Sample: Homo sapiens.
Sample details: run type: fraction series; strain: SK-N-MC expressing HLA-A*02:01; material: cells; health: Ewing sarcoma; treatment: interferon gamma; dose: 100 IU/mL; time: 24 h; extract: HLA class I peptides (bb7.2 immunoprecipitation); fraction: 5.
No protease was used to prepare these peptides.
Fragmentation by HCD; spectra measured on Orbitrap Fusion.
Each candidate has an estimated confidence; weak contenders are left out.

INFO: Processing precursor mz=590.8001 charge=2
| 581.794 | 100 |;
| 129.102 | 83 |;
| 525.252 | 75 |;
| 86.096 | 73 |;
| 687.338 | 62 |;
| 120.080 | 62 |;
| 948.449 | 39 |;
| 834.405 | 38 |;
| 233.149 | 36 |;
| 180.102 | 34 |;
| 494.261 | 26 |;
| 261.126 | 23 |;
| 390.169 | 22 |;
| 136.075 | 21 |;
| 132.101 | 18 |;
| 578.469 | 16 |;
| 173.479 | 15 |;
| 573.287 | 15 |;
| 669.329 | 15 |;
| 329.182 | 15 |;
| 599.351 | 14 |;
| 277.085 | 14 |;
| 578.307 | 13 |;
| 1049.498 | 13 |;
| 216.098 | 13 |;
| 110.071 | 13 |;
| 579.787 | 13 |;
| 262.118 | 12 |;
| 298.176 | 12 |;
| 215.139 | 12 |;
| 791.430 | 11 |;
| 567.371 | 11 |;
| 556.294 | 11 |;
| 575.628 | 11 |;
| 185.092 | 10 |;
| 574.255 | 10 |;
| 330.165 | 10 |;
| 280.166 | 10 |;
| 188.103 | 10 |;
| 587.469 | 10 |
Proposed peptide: IM(ox)EPSIFNTL (almost certain, 99%)
Monoisotopic mass: 1179.5846 Da
Precursor error: +0.9 ppm
Bonds covered: 7 of 9
Source protein: Negative elongation factor C/D (NELFCD, Q8IXH7)
Location: 57-66
Residues the ladder does not order: I1-M2, P4-S5
Labelled peaks:
* 581.79 = precursor-H2O²⁺
* 86.10 = Imm-L/I
* 687.34 = b6
* 120.08 = Imm-F
* 948.45 = b8
* 834.41 = b7
* 233.15 = y2
* 494.26 = y4
* 261.13 = b2
* 390.17 = b3
* 132.10 = y1
* 669.33 = b6-H2O
* 329.18 = y3-H2O
* 277.09 = int(M(ox)E)
* 1049.50 = b9
* 216.10 = int(NT)
* 262.12 = int(FN)
* 298.18 = int(PSI)
* 215.14 = y2-H2O
* 791.43 = y7
* 185.09 = int(PS)
* 574.26 = b5
* 330.17 = y3-NH3
* 280.17 = int(PSI-H2O)
* 188.10 = int(NT-CO)